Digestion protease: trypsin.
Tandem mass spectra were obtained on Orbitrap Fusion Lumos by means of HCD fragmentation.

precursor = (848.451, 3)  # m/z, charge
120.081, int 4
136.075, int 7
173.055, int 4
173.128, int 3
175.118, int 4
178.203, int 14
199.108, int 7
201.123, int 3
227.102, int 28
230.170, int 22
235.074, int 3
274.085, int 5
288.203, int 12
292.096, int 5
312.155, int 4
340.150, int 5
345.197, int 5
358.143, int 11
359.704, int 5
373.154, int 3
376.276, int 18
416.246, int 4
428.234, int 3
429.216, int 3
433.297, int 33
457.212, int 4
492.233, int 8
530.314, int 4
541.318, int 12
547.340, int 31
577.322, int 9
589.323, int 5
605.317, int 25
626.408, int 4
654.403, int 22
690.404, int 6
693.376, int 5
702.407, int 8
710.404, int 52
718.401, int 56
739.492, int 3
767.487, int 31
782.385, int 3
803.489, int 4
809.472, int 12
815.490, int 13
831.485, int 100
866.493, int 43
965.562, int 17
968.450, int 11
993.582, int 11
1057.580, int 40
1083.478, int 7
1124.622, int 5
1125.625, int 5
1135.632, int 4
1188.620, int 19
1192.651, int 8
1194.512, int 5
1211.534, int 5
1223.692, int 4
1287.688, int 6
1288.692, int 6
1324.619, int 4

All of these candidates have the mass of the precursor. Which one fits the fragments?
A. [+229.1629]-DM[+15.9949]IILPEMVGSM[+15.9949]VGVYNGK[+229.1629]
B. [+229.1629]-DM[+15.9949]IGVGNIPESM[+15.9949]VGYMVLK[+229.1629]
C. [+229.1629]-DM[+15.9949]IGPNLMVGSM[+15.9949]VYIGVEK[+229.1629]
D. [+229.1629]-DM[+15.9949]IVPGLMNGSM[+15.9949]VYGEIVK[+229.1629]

A fits best.

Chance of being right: 99%
Explained peaks:
mz,ion
831.485,b5
718.401,b4
710.404,y4
866.493,y6
1057.580,b7
433.297,y2
547.340,y3
767.487,b5-CH4SO
227.102,PE internal
605.317,b3
654.403,b4-CH4SO
230.170,cleaved tag
1188.620,b8
376.276,y1
965.562,y7
809.472,y5
541.318,b3-CH4SO
993.582,b7-CH4SO
358.143,PEM internal
577.322,a3
492.233,b2
1192.651,y10-CH4SO
199.108,PE-CO internal
136.075,immonium Y
690.404,a4
1288.692,b9 isotope
1287.688,b9
292.096,GSM[+15.9949] internal
1125.625,b8-CH4SO isotope
274.085,GSM[+15.9949]-H2O internal
1124.622,b8-CH4SO
693.376,y4-NH3
345.197,b1
457.212,PEMV internal
803.489,a5
1135.632,y9-CH4SO
1223.692,b9-CH4SO
530.314,y3-NH3
428.234,b2-CH4SO
235.074,SM[+15.9949] internal